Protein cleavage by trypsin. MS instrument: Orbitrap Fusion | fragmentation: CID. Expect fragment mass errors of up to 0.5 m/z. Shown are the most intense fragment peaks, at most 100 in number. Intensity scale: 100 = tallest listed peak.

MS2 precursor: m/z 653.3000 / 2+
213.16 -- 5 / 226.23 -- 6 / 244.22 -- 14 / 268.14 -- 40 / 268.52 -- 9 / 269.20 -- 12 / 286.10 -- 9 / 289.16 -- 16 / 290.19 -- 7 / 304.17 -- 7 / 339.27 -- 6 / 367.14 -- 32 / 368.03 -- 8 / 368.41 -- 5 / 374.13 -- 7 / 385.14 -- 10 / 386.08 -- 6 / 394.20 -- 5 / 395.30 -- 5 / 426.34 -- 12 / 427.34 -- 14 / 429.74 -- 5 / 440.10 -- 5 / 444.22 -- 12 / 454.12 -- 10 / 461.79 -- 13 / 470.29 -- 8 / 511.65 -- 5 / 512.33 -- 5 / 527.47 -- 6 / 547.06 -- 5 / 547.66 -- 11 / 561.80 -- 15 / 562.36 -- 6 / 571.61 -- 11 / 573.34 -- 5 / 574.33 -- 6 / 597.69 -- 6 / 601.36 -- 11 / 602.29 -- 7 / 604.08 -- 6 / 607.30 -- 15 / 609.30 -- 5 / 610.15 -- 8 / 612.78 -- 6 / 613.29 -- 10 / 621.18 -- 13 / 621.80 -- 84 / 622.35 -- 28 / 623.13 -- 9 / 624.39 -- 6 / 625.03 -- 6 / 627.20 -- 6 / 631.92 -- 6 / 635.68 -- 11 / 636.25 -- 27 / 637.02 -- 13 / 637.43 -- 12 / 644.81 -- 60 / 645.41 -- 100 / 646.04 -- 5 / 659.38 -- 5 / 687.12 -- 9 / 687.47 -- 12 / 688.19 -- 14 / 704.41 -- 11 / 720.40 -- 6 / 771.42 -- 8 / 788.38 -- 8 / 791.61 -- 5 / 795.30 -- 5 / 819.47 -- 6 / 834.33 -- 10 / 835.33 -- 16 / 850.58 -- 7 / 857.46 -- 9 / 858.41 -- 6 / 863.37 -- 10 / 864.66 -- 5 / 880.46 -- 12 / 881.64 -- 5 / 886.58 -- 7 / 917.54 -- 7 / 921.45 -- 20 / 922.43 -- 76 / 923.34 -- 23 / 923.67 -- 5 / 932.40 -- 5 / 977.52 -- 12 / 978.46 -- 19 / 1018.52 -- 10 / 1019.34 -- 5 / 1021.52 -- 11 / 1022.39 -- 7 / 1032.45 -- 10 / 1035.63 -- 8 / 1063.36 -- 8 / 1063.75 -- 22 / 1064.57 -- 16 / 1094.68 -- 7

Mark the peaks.
289.16	y3 +GGR
426.34	y4 +H
573.34	y5 +M[+15.9949]
687.47	y6 +N
834.33	y7 +F
921.45	y8 +S
286.10	b3 +[+42.0106]-AAT
385.14	b4 +V
880.46	b8
268.14	b3-H2O
367.14	b4-H2O
454.12	b5-H2O
601.36	b6-H2O
863.37	b8-NH3
444.22	a5
368.03	b4-H2O+i
881.64	b8+i

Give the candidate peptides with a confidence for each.
[+42.0106]-AATVSFNM[+15.9949]HGGR [near certain, 99%]

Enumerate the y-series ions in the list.
y3, y4, y5, y6, y7 and y8.